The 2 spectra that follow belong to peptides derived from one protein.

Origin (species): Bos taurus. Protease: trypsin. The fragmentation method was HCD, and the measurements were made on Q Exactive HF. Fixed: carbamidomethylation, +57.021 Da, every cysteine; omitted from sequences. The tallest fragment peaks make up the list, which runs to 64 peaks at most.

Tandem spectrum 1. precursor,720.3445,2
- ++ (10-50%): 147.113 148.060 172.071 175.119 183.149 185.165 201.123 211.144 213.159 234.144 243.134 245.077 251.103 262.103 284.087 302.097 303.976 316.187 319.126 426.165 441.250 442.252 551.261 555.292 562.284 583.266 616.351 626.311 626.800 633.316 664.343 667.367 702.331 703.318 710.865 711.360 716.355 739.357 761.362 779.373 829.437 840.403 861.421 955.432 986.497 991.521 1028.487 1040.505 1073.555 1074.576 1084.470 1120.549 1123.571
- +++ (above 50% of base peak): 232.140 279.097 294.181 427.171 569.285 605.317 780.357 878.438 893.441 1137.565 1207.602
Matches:
#1 TSNPFLM[+15.9949]AAQESK - 0.99
Explained peaks:
- y1, 147.113
- y2, 234.144
- y5, 562.284
- y6, 633.316
- y7, 780.357
- y8, 893.441
- y9, 1040.505
- y10, 1137.565
- y10(2+), 569.285
- y11(2+), 626.311
- y7-64, 716.355
- y8-64, 829.437
- y10-17, 1120.549
Probable co-eluting peptide: DLQEDTGVFTCR (2+, m/z 720.82): y1 175.119, y4 583.266, y6 739.357, y7 840.403, y8 955.432, y9 1084.470

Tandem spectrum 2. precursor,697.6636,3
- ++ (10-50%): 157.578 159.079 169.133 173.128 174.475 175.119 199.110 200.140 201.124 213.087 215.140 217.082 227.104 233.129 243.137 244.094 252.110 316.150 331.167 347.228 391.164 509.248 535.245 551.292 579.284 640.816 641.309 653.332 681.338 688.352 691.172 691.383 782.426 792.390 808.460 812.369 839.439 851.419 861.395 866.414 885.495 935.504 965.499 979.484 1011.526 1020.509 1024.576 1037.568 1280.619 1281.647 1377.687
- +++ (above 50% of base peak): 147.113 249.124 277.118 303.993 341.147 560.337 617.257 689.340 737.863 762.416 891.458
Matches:
#1 FEPENPPPYEEAMNVSLK - 0.99
Explained peaks:
- y1, 147.113
- y3, 347.228
- y5, 560.337
- y6, 691.383
- y7, 762.416
- y8, 891.458
- y9, 1020.509
- y11, 1280.619
- y11(2+), 640.816
- y12, 1377.687
- y12(2+), 689.340
- y13(2+), 737.863
- b2, 277.118
- b5, 617.257
- y4-17(2+), 215.140
- a2, 249.124
- internal-PEN, 341.147

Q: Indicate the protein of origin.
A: Reticulon (RTN4, F1N405).

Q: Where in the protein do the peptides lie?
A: TSNPFLMAAQESK (522-534), FEPENPPPYEEAMNVSLK (660-677).

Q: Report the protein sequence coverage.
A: That is 31 of 1230 residues, so 3%.